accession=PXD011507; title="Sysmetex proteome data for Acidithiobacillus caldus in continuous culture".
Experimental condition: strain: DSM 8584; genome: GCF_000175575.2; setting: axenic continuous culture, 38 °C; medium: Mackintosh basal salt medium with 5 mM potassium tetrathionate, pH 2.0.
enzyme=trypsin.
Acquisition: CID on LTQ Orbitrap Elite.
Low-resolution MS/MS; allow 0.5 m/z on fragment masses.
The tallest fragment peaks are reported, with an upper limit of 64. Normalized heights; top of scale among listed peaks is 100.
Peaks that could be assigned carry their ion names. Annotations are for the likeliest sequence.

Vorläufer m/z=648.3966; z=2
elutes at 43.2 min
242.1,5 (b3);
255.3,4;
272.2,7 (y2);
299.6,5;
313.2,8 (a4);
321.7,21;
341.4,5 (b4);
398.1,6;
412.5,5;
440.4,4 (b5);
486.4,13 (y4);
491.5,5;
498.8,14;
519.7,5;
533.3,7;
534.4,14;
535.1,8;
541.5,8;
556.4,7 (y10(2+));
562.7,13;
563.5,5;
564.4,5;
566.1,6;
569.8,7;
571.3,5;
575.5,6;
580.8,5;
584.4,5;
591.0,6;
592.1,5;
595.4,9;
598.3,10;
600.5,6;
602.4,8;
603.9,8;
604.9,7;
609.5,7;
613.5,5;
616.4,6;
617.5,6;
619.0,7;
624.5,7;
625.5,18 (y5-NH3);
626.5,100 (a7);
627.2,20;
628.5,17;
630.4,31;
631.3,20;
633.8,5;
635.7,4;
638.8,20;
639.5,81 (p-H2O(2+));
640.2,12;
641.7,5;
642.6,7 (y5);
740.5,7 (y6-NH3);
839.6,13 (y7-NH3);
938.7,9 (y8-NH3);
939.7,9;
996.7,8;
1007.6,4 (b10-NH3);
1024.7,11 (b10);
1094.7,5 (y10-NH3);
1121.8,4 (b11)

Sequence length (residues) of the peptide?
It contains 12 residues.

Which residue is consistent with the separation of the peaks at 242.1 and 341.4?
The gap is 99.3, which matches valine (V), residue mass 99.1.

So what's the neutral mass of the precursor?
By the relation M = (m/z − 1.00728) × 2, M is 1294.779 Da.

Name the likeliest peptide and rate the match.
LAGVVVDRLTPR, confident, 99%

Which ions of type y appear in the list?
y2, y4, y5 and y10.

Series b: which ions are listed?
b3, b4, b5, b10 and b11.

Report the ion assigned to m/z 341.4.
m/z 341.4 represents b4, namely the first 4 residues (LAGV), charge 1+.